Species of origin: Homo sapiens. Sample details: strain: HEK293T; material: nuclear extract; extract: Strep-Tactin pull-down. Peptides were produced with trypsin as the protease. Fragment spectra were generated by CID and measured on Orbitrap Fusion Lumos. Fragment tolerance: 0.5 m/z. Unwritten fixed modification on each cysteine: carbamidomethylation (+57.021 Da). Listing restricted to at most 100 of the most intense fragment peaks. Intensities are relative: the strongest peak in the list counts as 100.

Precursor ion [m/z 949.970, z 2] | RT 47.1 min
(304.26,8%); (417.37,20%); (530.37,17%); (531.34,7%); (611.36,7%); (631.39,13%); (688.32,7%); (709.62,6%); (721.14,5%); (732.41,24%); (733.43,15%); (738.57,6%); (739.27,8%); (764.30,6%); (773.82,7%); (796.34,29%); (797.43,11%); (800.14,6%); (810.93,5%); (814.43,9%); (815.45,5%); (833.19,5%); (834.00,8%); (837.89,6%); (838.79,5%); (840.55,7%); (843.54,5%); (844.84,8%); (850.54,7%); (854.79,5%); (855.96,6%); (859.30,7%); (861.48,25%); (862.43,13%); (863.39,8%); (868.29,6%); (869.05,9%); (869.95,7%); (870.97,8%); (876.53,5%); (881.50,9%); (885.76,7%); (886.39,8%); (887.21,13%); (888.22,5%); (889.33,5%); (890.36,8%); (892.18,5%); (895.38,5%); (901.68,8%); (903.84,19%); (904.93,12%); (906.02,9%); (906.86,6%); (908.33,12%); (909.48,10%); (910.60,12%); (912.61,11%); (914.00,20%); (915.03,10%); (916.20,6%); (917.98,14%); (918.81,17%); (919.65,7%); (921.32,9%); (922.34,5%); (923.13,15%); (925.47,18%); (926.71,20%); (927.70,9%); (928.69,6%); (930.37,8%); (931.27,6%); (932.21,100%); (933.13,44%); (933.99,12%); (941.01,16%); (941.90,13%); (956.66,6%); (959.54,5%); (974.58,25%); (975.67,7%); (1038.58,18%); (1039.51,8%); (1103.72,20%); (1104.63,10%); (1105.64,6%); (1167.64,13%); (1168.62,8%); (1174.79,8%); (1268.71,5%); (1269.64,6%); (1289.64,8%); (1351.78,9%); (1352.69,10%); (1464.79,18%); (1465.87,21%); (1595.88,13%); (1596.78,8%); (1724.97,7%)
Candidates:
1) [Gln->pyro-Glu]-QLEQENAELETTLLER 0.99
Molecular formula: C80H131N21O32; Calculated mass: 1897.9269 Da; Intensity explained: 39%; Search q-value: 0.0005; Protein's organism: Homo sapiens; Measured neutral mass: 1897.925 Da; Order not shown by the fragments: Q1-Q4
Peak identities:
  796.34 b7+
  974.58 y8+
  861.48 y7+
  732.41 y6+
  1465.87 b13-NH3+
  417.37 y3+
  1103.72 y9+
  925.47 b8+
  1038.58 b9+
  1464.79 b13-H2O+
  530.37 y4+
  941.01 prec-H2O++
  1167.64 b10+
  862.43 y7+ isotope
  631.39 y5+
  1595.88 b14+
  908.33 b8-NH3+
  797.43 b7+ isotope
  1352.69 b12-NH3+
  1104.63 y9+ isotope
  1351.78 b12-H2O+
  1174.79 y10+
  1596.78 b14+ isotope
  304.26 y2+
  1168.62 b10+ isotope
  1039.51 b9+ isotope
  611.36 b5+
  531.34 y4+ isotope
  975.67 y8+ isotope
  1724.97 b15+
  709.62 y12++
  956.66 y8-H2O+
  1268.71 b11+
  843.54 y7-H2O+